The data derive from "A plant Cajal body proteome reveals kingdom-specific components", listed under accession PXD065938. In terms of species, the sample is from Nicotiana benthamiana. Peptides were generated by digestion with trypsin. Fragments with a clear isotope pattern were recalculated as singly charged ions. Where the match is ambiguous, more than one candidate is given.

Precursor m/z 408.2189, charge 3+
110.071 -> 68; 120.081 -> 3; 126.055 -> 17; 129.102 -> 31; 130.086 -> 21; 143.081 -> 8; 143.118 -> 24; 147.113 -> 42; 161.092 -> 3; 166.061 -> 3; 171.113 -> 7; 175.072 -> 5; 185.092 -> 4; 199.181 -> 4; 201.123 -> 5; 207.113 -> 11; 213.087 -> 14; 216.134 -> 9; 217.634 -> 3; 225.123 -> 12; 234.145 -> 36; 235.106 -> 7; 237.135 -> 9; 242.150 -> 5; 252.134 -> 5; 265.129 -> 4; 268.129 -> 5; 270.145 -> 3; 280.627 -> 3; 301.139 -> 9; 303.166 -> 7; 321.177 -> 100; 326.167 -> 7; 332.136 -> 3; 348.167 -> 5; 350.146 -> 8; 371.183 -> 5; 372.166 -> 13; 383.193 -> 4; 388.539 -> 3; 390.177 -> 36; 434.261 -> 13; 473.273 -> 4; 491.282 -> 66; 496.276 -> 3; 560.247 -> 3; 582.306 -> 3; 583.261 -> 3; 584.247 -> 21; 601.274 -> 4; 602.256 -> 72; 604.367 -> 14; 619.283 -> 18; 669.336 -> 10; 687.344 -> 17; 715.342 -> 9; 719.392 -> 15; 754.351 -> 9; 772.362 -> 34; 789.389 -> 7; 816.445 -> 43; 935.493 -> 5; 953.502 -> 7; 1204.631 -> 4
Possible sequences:
1) [+42.0106]-QVHPDIGISSK, probability 50%
Fragment matches: 147.113 -> y1 | 234.145 -> y2 | 321.177 -> y3 | 161.092 -> y3²⁺ | 434.261 -> y4 | 217.634 -> y4²⁺ | 491.282 -> y5 | 604.367 -> y6 | 719.392 -> y7 | 816.445 -> y8 | 953.502 -> y9 | 270.145 -> b2 | 619.283 -> b5 | 789.389 -> b7 | 129.102 -> y1-H2O | 130.086 -> y1-NH3 | 216.134 -> y2-H2O | 303.166 -> y3-H2O | 473.273 -> y5-H2O | 935.493 -> y9-H2O | 252.134 -> b2-H2O | 390.177 -> b3-NH3 | 601.274 -> b5-H2O | 602.256 -> b5-NH3 | 301.139 -> b5-H2O²⁺ | 715.342 -> b6-NH3 | 772.362 -> b7-NH3 | 143.081 -> a1 | 242.150 -> a2 | 143.118 -> int IG-CO | 171.113 -> int IG | 175.072 -> int SS | 185.092 -> int PD-CO | 201.123 -> int IS | 213.087 -> int PD | 237.135 -> int VH | 350.146 -> int HPD | 383.193 -> int PDIG | 496.276 -> int PDIGI | 110.071 -> immonium H